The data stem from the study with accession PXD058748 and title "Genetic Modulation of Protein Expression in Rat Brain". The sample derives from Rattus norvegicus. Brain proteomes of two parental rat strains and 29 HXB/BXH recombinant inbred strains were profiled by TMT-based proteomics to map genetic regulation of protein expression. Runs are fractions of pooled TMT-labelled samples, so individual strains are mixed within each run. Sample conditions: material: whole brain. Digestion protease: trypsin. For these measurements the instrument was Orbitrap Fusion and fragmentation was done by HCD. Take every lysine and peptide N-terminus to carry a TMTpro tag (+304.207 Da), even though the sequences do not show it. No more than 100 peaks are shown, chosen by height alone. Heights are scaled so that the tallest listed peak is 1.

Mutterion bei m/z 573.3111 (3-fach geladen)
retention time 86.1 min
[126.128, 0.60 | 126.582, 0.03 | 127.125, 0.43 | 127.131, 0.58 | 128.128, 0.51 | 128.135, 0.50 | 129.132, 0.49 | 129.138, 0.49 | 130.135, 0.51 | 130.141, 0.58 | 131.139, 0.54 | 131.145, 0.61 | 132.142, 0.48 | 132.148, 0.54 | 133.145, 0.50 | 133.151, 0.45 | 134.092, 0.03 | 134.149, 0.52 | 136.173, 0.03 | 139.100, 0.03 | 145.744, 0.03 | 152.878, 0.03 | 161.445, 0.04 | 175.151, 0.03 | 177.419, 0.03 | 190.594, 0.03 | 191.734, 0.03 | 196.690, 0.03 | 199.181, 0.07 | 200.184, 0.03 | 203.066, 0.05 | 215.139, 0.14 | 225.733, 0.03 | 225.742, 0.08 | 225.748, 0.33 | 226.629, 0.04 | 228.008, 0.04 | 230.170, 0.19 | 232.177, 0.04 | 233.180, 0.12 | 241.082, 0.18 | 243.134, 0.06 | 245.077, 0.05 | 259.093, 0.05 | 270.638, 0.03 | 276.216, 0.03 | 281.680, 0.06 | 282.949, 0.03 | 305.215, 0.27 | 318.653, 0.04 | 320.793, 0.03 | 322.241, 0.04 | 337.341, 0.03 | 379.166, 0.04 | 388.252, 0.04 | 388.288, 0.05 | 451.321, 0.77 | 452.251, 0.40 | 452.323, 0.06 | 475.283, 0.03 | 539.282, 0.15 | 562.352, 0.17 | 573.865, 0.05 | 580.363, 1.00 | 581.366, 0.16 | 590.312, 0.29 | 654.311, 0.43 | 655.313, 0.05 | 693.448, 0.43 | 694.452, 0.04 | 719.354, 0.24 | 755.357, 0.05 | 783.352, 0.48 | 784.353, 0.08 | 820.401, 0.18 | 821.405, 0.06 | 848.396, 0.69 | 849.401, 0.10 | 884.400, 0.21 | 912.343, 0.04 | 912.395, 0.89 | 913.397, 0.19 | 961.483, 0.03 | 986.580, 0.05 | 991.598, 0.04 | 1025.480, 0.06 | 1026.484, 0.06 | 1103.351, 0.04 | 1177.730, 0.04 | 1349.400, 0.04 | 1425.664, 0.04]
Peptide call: M[Oxidation]SDEEILEK
Probability correct: 99%
PTMs: oxidation on M1; Elemental formula: C61[13C]14H126N12[15N]4O26S; Calculated mass: 1716.9101 Da; Precursor error: +0.8 ppm; Matched intensity: 88%; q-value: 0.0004; Taxon: Rattus norvegicus; Precursor neutral mass: 1716.911 Da; Residues the ladder does not order: none
Peak annotations: 126.128 [reporter]; 127.125 [reporter]; 127.131 [reporter]; 128.128 [reporter]; 128.135 [reporter]; 129.132 [reporter]; 129.138 [reporter]; 130.135 [reporter]; 130.141 [reporter]; 131.139 [reporter]; 131.145 [reporter]; 132.142 [reporter]; 132.148 [reporter]; 133.145 [reporter]; 133.151 [reporter]; 134.149 [reporter]; 203.066 [SD internal]; 215.139 [EI-CO internal]; 241.082 [EE-H2O internal]; 243.134 [EI internal]; 245.077 [DE internal]; 259.093 [EE internal]; 281.680 [y2-H2O++]; 305.215 [intact tag]; 451.321 [y1]; 452.251 [b1]; 452.323 [y1 13C]; 475.283 [b2-CH4SO]; 539.282 [b2]; 562.352 [y2-H2O]; 580.363 [y2]; 581.366 [y2 13C]; 590.312 [b3-CH4SO]; 654.311 [b3]; 655.313 [b3 13C]; 693.448 [y3]; 694.452 [y3 13C]; 719.354 [b4-CH4SO]; 755.357 [a4]; 783.352 [b4]; 784.353 [b4 13C]; 848.396 [b5-CH4SO]; 849.401 [b5-CH4SO 13C]; 884.400 [a5]; 912.395 [b5]; 913.397 [b5 13C]; 961.483 [b6-CH4SO]; 1025.480 [b6]; 1026.484 [b6 13C]